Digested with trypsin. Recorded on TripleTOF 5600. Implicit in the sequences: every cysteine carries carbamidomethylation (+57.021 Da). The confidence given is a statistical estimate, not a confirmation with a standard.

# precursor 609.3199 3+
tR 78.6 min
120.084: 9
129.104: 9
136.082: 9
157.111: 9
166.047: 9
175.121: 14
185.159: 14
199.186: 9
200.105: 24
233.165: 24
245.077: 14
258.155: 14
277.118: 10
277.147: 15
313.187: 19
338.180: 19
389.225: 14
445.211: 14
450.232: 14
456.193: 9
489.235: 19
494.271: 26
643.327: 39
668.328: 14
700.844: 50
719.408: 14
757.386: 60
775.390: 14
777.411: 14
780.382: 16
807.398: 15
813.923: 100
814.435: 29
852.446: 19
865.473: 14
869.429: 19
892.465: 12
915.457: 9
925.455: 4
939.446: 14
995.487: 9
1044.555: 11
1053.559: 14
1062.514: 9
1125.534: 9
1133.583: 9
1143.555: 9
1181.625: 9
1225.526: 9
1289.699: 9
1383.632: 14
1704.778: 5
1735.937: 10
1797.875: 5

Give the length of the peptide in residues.
Number of residues: 15.

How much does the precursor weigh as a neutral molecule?
Evaluating 3 × (m/z − 1.00728) gives 1824.938 Da.

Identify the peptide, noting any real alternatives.
AQLLDESLSLFDRYR
Est. probability: 99%

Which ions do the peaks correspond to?
175.121 y1, 200.105 b2, 245.077 int(DE), 313.187 b3, 338.180 y2, 643.327 y10^2, 700.844 y11^2, 757.386 b7, 813.923 y13^2, 852.446 b8-H2O, 869.429 y14-NH3^2, 1053.559 b10-NH3, 1383.632 y11-NH3

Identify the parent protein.
Deoxyhypusine hydroxylase (DOHH, A0A8C1M935), residues 167 to 181.